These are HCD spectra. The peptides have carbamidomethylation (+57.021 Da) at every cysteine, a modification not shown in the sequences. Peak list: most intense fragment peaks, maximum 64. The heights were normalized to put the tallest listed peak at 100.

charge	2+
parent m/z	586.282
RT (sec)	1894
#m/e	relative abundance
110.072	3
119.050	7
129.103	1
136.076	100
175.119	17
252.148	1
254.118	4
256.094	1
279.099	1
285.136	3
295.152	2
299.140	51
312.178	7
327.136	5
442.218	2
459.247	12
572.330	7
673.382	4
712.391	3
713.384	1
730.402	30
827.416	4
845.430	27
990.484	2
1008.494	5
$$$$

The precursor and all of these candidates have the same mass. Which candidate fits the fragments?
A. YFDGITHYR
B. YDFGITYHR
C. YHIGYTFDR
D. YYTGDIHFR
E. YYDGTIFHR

YYDGTIFHR, labeled E.

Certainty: 0.99
Ion assignments: 110.07 imm(H), 136.08 imm(Y), 175.12 y1, 279.10 internal YD, 285.14 internal FH, 295.15 y2-NH3, 299.14 a2, 312.18 y2, 327.14 b2, 442.22 y3-NH3, 459.25 y3, 572.33 y4, 673.38 y5, 712.39 y6-H2O, 730.40 y6, 827.42 y7-H2O, 845.43 y7, 990.48 y8-H2O, 1008.49 y8